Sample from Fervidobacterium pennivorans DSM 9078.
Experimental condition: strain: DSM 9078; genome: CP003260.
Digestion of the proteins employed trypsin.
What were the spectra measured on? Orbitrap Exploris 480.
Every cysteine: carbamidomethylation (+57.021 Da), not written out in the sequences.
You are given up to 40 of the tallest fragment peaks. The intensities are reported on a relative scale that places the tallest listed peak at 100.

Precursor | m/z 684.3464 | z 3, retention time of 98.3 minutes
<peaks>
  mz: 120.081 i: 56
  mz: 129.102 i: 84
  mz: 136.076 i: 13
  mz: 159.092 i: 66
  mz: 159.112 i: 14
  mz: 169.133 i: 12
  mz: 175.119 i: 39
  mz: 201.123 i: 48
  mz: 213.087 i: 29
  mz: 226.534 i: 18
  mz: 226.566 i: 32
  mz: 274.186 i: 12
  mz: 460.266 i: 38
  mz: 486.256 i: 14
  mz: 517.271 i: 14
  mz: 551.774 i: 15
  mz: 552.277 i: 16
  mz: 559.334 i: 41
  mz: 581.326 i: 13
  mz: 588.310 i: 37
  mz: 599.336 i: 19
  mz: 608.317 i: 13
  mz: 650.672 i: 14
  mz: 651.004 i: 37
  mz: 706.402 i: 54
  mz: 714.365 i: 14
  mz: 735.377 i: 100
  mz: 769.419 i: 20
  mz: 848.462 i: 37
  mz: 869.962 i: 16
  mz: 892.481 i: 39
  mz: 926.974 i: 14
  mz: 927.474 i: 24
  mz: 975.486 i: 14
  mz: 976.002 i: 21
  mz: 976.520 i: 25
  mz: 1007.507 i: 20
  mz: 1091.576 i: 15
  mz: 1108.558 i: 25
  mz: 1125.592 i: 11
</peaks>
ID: DIKELDTQTDWFVWVR
Confidence: near certain, 99%
Modifications: none; Formula: C95H139N23O28; Calculated monoisotopic mass: 2050.0160 Da; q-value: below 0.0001; Species: Fervidobacterium pennivorans; Observed mass: 2050.017 Da; Order not shown by the fragments: D1-E4, T7-Q8
Peaks accounted for: 159.092 Imm-W | 120.081 Imm-F | 706.402 y5 | 201.123 a2 | 559.334 y4 | 892.481 y6 | 175.119 y1 | 460.266 y3 | 1108.558 y8 | 1007.507 y7 | 599.336 b5 | 714.365 b6 | 486.256 b4 | 581.326 b5-H2O | 274.186 y2